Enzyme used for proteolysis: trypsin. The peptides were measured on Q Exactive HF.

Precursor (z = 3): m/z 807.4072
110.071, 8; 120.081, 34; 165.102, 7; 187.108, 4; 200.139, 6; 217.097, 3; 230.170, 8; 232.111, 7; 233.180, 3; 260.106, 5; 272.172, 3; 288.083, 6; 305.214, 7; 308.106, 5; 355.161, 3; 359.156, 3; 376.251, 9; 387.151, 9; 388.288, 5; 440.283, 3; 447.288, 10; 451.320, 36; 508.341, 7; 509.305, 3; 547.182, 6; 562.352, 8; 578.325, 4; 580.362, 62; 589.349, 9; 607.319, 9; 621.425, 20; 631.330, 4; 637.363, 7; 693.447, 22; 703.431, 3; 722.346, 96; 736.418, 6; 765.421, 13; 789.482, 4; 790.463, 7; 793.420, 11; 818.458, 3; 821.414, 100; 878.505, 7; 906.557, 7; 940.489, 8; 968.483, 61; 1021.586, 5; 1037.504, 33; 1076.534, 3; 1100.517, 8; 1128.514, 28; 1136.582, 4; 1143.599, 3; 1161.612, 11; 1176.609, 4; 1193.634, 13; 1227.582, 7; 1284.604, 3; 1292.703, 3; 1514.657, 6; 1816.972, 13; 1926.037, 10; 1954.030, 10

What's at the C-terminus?
Lysine (K)

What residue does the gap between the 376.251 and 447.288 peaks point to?
That is a gap of 71.037, so it matches alanine (A) (residue mass 71.037).

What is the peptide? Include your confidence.
[TMTpro]-AAC[Carbamidomethyl]DVFC[Carbamidomethyl]VGDDVNIEK[TMTpro] [0.99]

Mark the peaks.
b5 (821.41); b4 (722.35); y2 (580.36); b6 (968.48); y1 (451.32); immonium F (120.08); b7 (1128.51); y3 (693.45); y8 (1193.63); a5 (793.42); b2 (447.29); b3 (607.32); internal VGDD (387.15); b1 (376.25); y2-H2O (562.35); a7 (1100.52); a6 (940.49); internal C[Carbamidomethyl]V-CO (232.11); y4-NH3 (790.46); cleaved tag (305.21); b8 (1227.58); y5 (906.56); b11 (1514.66); internal GDD (288.08); internal FC[Carbamidomethyl] (308.11); internal C[Carbamidomethyl]V (260.11); y6 (1021.59); y8-NH3 (1176.61); y4-H2O (789.48); y9 (1292.70); b9 (1284.60)